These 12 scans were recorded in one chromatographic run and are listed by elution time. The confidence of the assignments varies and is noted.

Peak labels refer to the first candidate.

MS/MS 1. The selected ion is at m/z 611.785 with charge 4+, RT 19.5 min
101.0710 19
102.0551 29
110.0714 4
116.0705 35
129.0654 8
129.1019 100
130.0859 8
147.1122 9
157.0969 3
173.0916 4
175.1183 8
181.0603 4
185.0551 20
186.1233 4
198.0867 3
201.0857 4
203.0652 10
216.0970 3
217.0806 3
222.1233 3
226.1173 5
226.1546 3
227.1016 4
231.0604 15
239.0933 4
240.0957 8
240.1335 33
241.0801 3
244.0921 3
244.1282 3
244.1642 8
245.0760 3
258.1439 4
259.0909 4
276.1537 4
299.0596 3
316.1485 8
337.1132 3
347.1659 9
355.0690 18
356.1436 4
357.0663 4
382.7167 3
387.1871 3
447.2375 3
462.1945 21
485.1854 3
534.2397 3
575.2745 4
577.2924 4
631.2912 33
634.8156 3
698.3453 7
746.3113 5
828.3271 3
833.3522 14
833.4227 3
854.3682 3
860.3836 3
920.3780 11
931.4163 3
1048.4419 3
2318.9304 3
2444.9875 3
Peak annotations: y1 (147.1122) | y2 (276.1537) | y4 (534.2397) | y5 (631.2912) | y5²⁺ (316.1485) | y6 (746.3113) | y7 (833.3522) | y8 (920.3780) | y9 (1048.4419) | b2 (258.1439) | b10²⁺ (577.2924) | b12²⁺ (698.3453) | y1-H2O (129.1019) | y1-NH3 (130.0859) | y3-H2O (387.1871) | b2-H2O (240.1335) | b7-H2O²⁺ (382.7167) | b8-H2O²⁺ (447.2375) | a1 (102.0551) | internal-PEE (356.1436) | internal-PEEE (485.1854) | immonium Q (101.0710)
What it could be: {"EKPKEVAENQQNQSSDPEEEK at M+1": "probable, 90%"}
Share of listed intensity explained: 54% | Organism: Homo sapiens | Observed mass: 2443.111 Da (M+1 peak) | Stretches of unproven order: E1-K2, P3-Q10, Q11-N12

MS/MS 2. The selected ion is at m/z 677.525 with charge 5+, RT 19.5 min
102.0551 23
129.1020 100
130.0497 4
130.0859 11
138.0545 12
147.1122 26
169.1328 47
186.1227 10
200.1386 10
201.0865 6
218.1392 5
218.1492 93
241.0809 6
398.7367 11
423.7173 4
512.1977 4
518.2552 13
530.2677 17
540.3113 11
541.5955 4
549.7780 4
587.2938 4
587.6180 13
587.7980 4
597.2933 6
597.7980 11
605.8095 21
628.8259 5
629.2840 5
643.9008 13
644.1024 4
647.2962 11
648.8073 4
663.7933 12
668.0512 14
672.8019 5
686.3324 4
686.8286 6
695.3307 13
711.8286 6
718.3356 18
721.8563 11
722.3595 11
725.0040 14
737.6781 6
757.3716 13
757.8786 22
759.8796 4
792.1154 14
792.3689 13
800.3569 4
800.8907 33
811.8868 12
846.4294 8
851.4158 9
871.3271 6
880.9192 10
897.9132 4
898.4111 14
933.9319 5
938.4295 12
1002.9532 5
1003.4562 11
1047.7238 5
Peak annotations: y1 (147.1122) | y2 (218.1492) | y6 (518.2552) | y7 (647.2962) | y8 (718.3356) | y9 (846.4294) | y9²⁺ (423.7173) | y12²⁺ (587.2938) | y14²⁺ (695.3307) | y16³⁺ (530.2677) | y18²⁺ (880.9192) | y18³⁺ (587.6180) | b11²⁺ (549.7780) | b18²⁺ (898.4111) | b19²⁺ (933.9319) | b22³⁺ (737.6781) | y1-H2O (129.1020) | y1-NH3 (130.0859) | y7-H2O (629.2840) | y14-H2O²⁺ (686.3324) | b12-H2O²⁺ (597.7980) | a2 (200.1386) | immonium E (102.0551) | y12²⁺ iso1 (587.7980) | y14-H2O²⁺ iso1 (686.8286)
What it could be: {"[Acetyl]-KGKADAGKEGNNPAENGDAKTDQAQKAEGAGDAK": "probable, 90%"}
Share of listed intensity explained: 51% | Organism: Homo sapiens | Observed mass: 3382.589 Da | Stretches of unproven order: K1-N11, N12-N16, G17-D18, T21-D22, Q23-Q25, G29-D32

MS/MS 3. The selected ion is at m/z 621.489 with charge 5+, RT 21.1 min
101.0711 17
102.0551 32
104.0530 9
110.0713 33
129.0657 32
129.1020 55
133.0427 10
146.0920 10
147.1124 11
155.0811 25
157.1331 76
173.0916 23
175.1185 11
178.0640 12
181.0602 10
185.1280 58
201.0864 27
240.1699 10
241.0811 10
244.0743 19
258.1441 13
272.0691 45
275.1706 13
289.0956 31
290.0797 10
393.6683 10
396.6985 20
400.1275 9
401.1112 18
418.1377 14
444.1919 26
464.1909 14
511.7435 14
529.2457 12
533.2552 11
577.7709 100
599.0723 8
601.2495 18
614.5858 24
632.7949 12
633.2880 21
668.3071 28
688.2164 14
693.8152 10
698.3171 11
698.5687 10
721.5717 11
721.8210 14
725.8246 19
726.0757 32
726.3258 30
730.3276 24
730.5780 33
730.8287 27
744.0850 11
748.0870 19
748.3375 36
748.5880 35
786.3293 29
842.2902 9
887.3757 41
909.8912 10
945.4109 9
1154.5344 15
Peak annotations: y1 (147.1124) | y2 (275.1706) | y4 (533.2552) | y6²⁺ (396.6985) | y8²⁺ (511.7435) | y11²⁺ (668.3071) | y16²⁺ (909.8912) | y17²⁺ (945.4109) | b2 (185.1280) | y1-H2O (129.1020) | y2-NH3 (258.1441) | a2 (157.1331) | immonium Q (101.0711) | immonium E (102.0551) | immonium M (104.0530) | immonium H (110.0713)
What it could be: {"LAEEENKAKAEASSGDHPTDTEMKEEQK at M+1": "probable, 85%"}
Share of listed intensity explained: 29% | Organism: Homo sapiens | Observed mass: 3102.409 Da (M+1 peak) | Stretches of unproven order: L1-A2, E3-E11, S13-H17, P18-D20, T21-E22, M23-K24

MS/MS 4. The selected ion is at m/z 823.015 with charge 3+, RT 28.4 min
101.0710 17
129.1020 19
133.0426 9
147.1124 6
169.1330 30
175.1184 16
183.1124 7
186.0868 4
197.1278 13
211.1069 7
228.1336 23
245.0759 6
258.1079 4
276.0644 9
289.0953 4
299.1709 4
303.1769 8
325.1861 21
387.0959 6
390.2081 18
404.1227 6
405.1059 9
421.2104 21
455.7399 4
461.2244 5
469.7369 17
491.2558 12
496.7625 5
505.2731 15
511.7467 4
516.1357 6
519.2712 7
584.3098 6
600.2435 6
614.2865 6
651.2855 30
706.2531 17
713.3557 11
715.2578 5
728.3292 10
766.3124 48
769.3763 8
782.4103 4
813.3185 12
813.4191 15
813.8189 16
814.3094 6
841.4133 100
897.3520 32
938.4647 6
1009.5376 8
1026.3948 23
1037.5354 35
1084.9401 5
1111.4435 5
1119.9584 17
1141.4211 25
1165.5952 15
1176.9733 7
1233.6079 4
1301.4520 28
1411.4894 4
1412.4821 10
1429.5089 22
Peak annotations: y1 (175.1184) | y2 (303.1769) | y3 (390.2081) | y4 (491.2558) | y5 (651.2855) | y6 (766.3124) | y7 (897.3520) | y8 (1026.3948) | y9 (1141.4211) | y10 (1301.4520) | y11 (1429.5089) | y11²⁺ (715.2578) | y13²⁺ (813.3185) | y18²⁺ (1119.9584) | y19²⁺ (1176.9733) | b2 (228.1336) | b3 (299.1709) | b5 (584.3098) | b6 (713.3557) | b7 (841.4133) | b7²⁺ (421.2104) | b8 (938.4647) | b8²⁺ (469.7369) | b9 (1037.5354) | b9²⁺ (519.2712) | b10 (1165.5952) | y11-H2O (1411.4894) | y11-NH3 (1412.4821) | y11-H2O²⁺ (706.2531) | y18-NH3²⁺ (1111.4435) | b2-NH3 (211.1069) | b8-NH3²⁺ (461.2244) | a7 (813.4191) | a9 (1009.5376) | internal-PV-CO (169.1330) | internal-NA (186.0868) | internal-PV (197.1278) | internal-DE (245.0759) | internal-EQ (258.1079) | internal-C[Carbamidomethyl]D (276.0644) | internal-QC[Carbamidomethyl] (289.0953) | internal-QPV (325.1861) | internal-C[Carbamidomethyl]DE-H2O (387.0959) | internal-QC[Carbamidomethyl]D (404.1227) | internal-C[Carbamidomethyl]DE (405.1059) | internal-PVQC[Carbamidomethyl]D (600.2435) | immonium Q (101.0710) | immonium C(cam) (133.0426) | y13²⁺ iso1 (813.8189)
What it could be: {"INAEREQPVQC[Carbamidomethyl]DEMDC[Carbamidomethyl]TSQR at M+1": "probable, 90%"}
Share of listed intensity explained: 88% | Organism: Homo sapiens | Observed mass: 2466.023 Da (M+1 peak) | Stretches of unproven order: E4-R5

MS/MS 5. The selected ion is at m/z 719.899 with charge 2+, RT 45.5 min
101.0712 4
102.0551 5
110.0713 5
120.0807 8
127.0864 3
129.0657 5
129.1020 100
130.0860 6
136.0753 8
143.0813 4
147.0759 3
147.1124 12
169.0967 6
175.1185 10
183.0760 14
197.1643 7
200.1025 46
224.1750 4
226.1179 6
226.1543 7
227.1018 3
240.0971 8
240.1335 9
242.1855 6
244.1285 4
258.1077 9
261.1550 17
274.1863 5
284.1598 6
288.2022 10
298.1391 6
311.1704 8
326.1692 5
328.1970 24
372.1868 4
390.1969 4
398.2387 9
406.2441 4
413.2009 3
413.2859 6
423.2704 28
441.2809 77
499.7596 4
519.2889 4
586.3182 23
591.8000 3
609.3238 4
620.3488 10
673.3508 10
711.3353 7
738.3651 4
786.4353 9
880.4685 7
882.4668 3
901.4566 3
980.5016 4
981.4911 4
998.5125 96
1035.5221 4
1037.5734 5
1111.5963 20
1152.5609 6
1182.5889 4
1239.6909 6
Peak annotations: y1 (147.1124) | y2 (261.1550) | y3 (390.1969) | y5 (586.3182) | y6 (673.3508) | y7 (786.4353) | y8 (901.4566) | y9 (998.5125) | y9²⁺ (499.7596) | y10 (1111.5963) | y11 (1239.6909) | y11²⁺ (620.3488) | b2 (200.1025) | b3 (328.1970) | b4 (441.2809) | y1-H2O (129.1020) | y1-NH3 (130.0860) | y2-NH3 (244.1285) | y3-H2O (372.1868) | y9-H2O (980.5016) | y9-NH3 (981.4911) | b2-NH3 (183.0760) | b3-NH3 (311.1704) | b4-H2O (423.2704) | a4 (413.2859) | internal-KL (242.1855) | internal-SPV (284.1598) | internal-LPD (326.1692) | internal-PDLS (413.2009) | internal-PDLSPV (609.3238) | immonium Q (101.0712) | immonium E (102.0551)
What it could be: {"AQKLPDLSPVENK": "confident, 99%"}
Share of listed intensity explained: 75% | Organism: Homo sapiens | Observed mass: 1437.783 Da | Stretches of unproven order: A1-Q2, P9-V10

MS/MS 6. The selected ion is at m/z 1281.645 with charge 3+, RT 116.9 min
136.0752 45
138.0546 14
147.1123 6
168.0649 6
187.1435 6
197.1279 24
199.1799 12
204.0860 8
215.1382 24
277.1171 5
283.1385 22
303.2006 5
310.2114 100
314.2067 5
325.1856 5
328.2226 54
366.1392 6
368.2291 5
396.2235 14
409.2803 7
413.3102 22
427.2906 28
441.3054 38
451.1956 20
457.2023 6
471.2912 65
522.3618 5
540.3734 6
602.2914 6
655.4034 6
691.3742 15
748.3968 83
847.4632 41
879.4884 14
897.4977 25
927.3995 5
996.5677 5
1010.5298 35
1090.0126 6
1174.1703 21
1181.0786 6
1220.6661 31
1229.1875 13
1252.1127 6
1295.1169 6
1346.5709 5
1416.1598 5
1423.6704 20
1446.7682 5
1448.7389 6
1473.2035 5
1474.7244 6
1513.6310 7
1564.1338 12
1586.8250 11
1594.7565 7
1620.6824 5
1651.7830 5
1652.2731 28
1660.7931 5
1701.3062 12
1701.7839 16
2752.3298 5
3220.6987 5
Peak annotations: y1 (147.1123) | y3 (303.2006) | y5 (471.2912) | y7 (691.3742) | y8 (748.3968) | y9 (847.4632) | y10 (1010.5298) | y12 (1220.6661) | y14 (1448.7389) | y25²⁺ (1295.1169) | y28²⁺ (1423.6704) | y29²⁺ (1473.2035) | y33²⁺ (1651.7830) | y34²⁺ (1701.3062) | b2 (215.1382) | b3 (328.2226) | b4 (441.3054) | b5 (540.3734) | b6 (655.4034) | b9 (897.4977) | b10 (996.5677) | b2-H2O (197.1279) | b3-H2O (310.2114) | b5-H2O (522.3618) | b9-H2O (879.4884) | a2 (187.1435) | a4 (413.3102) | internal-NPI (325.1856) | internal-TLIV (427.2906) | immonium Y (136.0752) | y33²⁺ iso1 (1652.2731)
What it could be: {"ITLIVDGNAVGAESPHTQSTSVDTNNPIYVGGYPAGVK at M+1": "probable, 90%"}
Share of listed intensity explained: 73% | Organism: Homo sapiens | Observed mass: 3841.913 Da (M+1 peak) | Stretches of unproven order: I1-T2, G7-A9, G11-E13, S14-T24, P27-I28, G32-Y33, P34-A35, G36-V37

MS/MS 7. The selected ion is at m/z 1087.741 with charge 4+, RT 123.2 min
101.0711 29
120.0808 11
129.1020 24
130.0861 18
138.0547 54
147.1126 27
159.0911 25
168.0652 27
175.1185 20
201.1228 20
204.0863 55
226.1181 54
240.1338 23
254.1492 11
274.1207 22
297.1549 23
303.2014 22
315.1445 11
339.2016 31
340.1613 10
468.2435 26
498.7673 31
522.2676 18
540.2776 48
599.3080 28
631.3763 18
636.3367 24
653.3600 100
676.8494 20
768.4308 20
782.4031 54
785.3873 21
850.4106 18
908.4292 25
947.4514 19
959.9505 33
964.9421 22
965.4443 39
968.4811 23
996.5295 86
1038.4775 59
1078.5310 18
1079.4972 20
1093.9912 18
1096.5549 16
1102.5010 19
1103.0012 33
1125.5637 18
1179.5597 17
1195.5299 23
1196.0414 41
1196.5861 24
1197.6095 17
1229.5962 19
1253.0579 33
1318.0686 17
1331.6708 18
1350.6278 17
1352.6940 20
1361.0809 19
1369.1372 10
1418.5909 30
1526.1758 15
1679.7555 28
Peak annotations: y1 (147.1126) | y3 (303.2014) | y7 (631.3763) | y8 (768.4308) | y10 (996.5295) | y10²⁺ (498.7673) | y11 (1125.5637) | y12 (1196.5861) | y14 (1352.6940) | y14²⁺ (676.8494) | y17²⁺ (850.4106) | y19²⁺ (964.9421) | y20²⁺ (1038.4775) | y21²⁺ (1102.5010) | y23²⁺ (1195.5299) | y24²⁺ (1253.0579) | y26²⁺ (1361.0809) | y27²⁺ (1418.5909) | b2 (201.1228) | b5 (540.2776) | b6 (653.3600) | b7 (782.4031) | b8 (968.4811) | b9 (1096.5549) | y1-H2O (129.1020) | y1-NH3 (130.0861) | y12-NH3 (1179.5597) | y21-NH3²⁺ (1093.9912) | b3-H2O (297.1549) | b5-H2O (522.2676) | b6-NH3 (636.3367) | b9-H2O (1078.5310) | b9-NH3 (1079.4972) | internal-PQ (226.1181) | internal-WQ (315.1445) | internal-PQI (339.2016) | internal-NPQ (340.1613) | internal-PQIE (468.2435) | immonium Q (101.0711) | immonium F (120.0808) | immonium W (159.0911) | y19²⁺ iso1 (965.4443) | y21²⁺ iso1 (1103.0012) | y23²⁺ iso1 (1196.0414)
What it could be: {"LSNPQIEWQNSTIDSEDGEQFDNMTDGVAEPMHGSLAGVK at M+1": "probable, 85%"}
Share of listed intensity explained: 73% | Organism: Homo sapiens | Observed mass: 4346.935 Da (M+1 peak) | Stretches of unproven order: L1-S2, N3-Q5, N10-I13, S15-E16, G18-E19, D22-N23, M24-D26, G27-V28, P31-M32, G34-A37, G38-V39

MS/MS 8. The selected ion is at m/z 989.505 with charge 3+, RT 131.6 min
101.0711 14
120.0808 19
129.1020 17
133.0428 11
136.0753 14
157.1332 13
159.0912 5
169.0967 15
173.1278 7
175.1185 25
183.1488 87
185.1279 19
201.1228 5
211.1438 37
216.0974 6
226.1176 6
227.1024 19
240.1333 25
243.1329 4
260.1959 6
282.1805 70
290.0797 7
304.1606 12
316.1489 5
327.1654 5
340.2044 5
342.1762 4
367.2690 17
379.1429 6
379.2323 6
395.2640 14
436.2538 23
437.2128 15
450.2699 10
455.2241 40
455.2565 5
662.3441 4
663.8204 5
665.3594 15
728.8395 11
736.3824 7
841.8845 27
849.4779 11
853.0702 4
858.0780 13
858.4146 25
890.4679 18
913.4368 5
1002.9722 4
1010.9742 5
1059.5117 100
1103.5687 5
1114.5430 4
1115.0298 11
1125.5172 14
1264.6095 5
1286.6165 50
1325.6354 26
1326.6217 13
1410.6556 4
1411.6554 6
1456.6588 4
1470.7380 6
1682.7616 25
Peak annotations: y1 (175.1185) | y2 (304.1606) | y7 (913.4368) | y11 (1325.6354) | y12 (1456.6588) | y12²⁺ (728.8395) | y14 (1682.7616) | y14²⁺ (841.8845) | y17²⁺ (1010.9742) | y18²⁺ (1059.5117) | y23²⁺ (1286.6165) | b2 (185.1279) | b3 (282.1805) | b4 (395.2640) | b9 (849.4779) | y19-H2O²⁺ (1114.5430) | y19-NH3²⁺ (1115.0298) | a2 (157.1332) | a4 (367.2690) | internal-AP (169.0967) | internal-LS-CO (173.1278) | internal-PI-CO (183.1488) | internal-LS (201.1228) | internal-PI (211.1438) | internal-SQ (216.0974) | internal-QP (226.1176) | internal-PE (227.1024) | internal-PAA (240.1333) | internal-DLS (316.1489) | internal-PAAS (327.1654) | internal-APIP (379.2323) | internal-QPPL (436.2538) | internal-PIPAA (450.2699) | internal-PAASQ (455.2241) | internal-PPLQPE (662.3441) | immonium Q (101.0711)
What it could be: {"LAPIPAASQPPLQPEMPDLSHLTEEER": "probable, 90%"}
Share of listed intensity explained: 74% | Organism: Homo sapiens | Observed mass: 2965.493 Da | Stretches of unproven order: L1-A2, P5-Q9, P11-Q13, P14-E15, P17-S20, H21-E25

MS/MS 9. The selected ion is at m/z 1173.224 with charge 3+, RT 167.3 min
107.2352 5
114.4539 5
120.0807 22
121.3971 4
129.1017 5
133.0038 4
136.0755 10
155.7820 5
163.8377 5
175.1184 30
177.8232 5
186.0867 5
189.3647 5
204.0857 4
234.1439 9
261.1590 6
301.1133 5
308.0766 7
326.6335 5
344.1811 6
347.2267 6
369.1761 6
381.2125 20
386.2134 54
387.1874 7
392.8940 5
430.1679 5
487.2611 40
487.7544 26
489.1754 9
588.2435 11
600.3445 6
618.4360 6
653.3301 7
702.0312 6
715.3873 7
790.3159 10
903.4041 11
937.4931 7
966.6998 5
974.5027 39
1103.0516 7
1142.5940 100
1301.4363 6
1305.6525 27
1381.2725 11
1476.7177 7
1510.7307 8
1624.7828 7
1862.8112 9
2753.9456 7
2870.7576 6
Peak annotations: y1 (175.1184) | y3 (386.2134) | y4 (487.2611) | y5 (600.3445) | y8 (974.5027) | y8²⁺ (487.7544) | y10 (1142.5940) | y11 (1305.6525) | y11²⁺ (653.3301) | b2 (186.0867) | b3 (301.1133) | b5 (489.1754) | b6 (588.2435) | b8 (790.3159) | b9 (903.4041) | immonium F (120.0807) | immonium Y (136.0755)
What it could be: {"NADMGVMALTYDPTTALQNGFYPAPYNITPNR at M+1": "likely, 65%", "NADMGVMALTYDPTTALQN[Deamidated]GFYPAPYNITPNR": "unlikely, 25%"}
Organism: Homo sapiens | Observed mass: 3516.650 Da (M+1 peak)

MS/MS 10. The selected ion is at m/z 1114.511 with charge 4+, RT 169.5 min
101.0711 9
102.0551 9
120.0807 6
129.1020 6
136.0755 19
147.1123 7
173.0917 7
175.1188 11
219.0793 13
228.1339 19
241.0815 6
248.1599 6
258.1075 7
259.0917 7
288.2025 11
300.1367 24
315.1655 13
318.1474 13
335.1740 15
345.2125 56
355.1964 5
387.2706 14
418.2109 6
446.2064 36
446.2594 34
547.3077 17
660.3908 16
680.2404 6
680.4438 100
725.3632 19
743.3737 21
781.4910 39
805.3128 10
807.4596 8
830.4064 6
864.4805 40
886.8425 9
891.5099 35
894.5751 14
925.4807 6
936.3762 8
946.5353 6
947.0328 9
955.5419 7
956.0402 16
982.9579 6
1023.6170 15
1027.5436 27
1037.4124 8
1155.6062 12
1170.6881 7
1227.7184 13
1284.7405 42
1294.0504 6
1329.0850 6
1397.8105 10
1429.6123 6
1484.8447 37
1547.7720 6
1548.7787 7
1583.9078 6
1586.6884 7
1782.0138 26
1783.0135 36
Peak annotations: y1 (147.1123) | y2 (248.1599) | y3 (345.2125) | y4 (446.2594) | y5 (547.3077) | y6 (660.3908) | y7 (807.4596) | y8 (864.4805) | y9 (1027.5436) | y10 (1155.6062) | b2 (259.0917) | b5 (680.2404) | b13²⁺ (805.3128) | b14²⁺ (886.8425) | b15²⁺ (936.3762) | b17²⁺ (1037.4124) | b23²⁺ (1329.0850) | y1-H2O (129.1020) | b2-H2O (241.0815) | a1 (102.0551) | internal-EAG (258.1075) | internal-DKA (315.1655) | internal-PEK (355.1964) | immonium Q (101.0711) | immonium F (120.0807) | immonium Y (136.0755)
What it could be: {"EEEYEPEKMEAEDYVMAVVDKAAEAGGAEEQYGFLTTPTK": "probable, 90%"}
Share of listed intensity explained: 34% | Organism: Homo sapiens | Observed mass: 4454.015 Da | Stretches of unproven order: E3-E5, P6-D13, M16-A17, V18-A23, E24-E30

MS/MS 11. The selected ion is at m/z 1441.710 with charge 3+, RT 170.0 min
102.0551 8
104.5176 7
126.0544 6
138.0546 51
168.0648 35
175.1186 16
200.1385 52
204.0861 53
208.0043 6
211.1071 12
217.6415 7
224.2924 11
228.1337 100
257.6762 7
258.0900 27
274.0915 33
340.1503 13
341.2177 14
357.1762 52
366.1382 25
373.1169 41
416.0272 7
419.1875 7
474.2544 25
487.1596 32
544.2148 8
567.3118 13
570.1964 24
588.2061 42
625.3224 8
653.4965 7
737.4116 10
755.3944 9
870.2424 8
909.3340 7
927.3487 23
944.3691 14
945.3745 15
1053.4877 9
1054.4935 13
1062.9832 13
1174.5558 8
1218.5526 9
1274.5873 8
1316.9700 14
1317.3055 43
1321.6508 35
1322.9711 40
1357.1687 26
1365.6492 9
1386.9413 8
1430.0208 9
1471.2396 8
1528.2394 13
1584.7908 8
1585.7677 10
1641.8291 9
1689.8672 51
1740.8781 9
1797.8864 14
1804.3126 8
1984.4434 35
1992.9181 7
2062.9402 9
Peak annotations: y1 (175.1186) | y5 (625.3224) | y10 (1274.5873) | y17²⁺ (1053.4877) | y23²⁺ (1321.6508) | y24²⁺ (1357.1687) | y27²⁺ (1528.2394) | y28²⁺ (1584.7908) | y30²⁺ (1689.8672) | y36³⁺ (1365.6492) | b2 (228.1337) | b3 (357.1762) | b8 (944.3691) | b36²⁺ (1992.9181) | y13-H2O (1641.8291) | b2-NH3 (211.1071) | b3-NH3 (340.1503) | b8-NH3 (927.3487) | b36-NH3²⁺ (1984.4434) | a2 (200.1385) | internal-VAGI (341.2177) | internal-PC[Carbamidomethyl]D (373.1169) | internal-PC[Carbamidomethyl]DN (487.1596) | internal-PC[Carbamidomethyl]DNT (588.2061) | immonium E (102.0551) | b8 iso1 (945.3745)
What it could be: {"NLEPC[Carbamidomethyl]DNTPIIDNIAPVVAGISTEEKEKYDEEISSLYR at M+1": "probable, 90%"}
Share of listed intensity explained: 52% | Organism: Homo sapiens | Observed mass: 4322.108 Da (M+1 peak) | Stretches of unproven order: N1-L2, P4-T8, P9-I10, D12-I14, P16-I21, S22-K28, Y29-I33, S34-L36

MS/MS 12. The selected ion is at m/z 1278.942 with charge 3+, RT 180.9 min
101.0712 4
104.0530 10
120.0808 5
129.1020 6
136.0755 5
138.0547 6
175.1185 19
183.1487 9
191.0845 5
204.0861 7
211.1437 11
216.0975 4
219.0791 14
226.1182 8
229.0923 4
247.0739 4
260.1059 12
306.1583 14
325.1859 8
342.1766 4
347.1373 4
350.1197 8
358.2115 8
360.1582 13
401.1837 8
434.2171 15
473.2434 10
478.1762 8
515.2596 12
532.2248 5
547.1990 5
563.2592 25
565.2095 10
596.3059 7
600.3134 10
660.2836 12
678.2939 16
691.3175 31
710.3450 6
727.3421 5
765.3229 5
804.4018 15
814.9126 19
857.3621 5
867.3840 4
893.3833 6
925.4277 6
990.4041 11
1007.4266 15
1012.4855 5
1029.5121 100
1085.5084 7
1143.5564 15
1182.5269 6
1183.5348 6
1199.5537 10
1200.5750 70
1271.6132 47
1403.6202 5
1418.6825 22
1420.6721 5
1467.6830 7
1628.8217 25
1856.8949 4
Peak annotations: y1 (175.1185) | y2 (306.1583) | y3 (434.2171) | y4 (563.2592) | y5 (691.3175) | y6 (804.4018) | y8 (1029.5121) | y8²⁺ (515.2596) | y9 (1143.5564) | y10 (1200.5750) | y11 (1271.6132) | y12 (1418.6825) | y14 (1628.8217) | y14²⁺ (814.9126) | y16 (1856.8949) | b2 (219.0791) | b3 (350.1197) | b4 (478.1762) | b5 (565.2095) | b6 (678.2939) | b7 (765.3229) | b8 (893.3833) | b9 (1007.4266) | b13 (1403.6202) | y8-NH3 (1012.4855) | b5-H2O (547.1990) | b6-H2O (660.2836) | b9-NH3 (990.4041) | a2 (191.0845) | internal-PL-CO (183.1487) | internal-PL (211.1437) | internal-QS (216.0975) | internal-PQ (226.1182) | internal-NN (229.0923) | internal-MQ (260.1059) | internal-NPL (325.1859) | internal-LNN (342.1766) | internal-MQS (347.1373) | internal-PLF (358.2115) | internal-PQLQE (596.3059) | internal-PLFAGN (600.3134) | immonium Q (101.0712) | immonium M (104.0530) | immonium F (120.0808)
What it could be: {"SMMQSLSQNPDLAAQMMLNNPLFAGNPQLQEQMR at M+1": "probable, 90%"}
Share of listed intensity explained: 83% | Organism: Homo sapiens | Observed mass: 3833.804 Da (M+1 peak) | Stretches of unproven order: S1-M2, P10-A13, A14-L18, P21-L22, P27-Q28

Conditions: Organism: Homo sapiens. The sample: method: strong cation exchange fractionation; extract: strong cation exchange peptide fraction; fraction: SCX fraction 4. Cleaved with trypsin. Peptide fragmentation: HCD.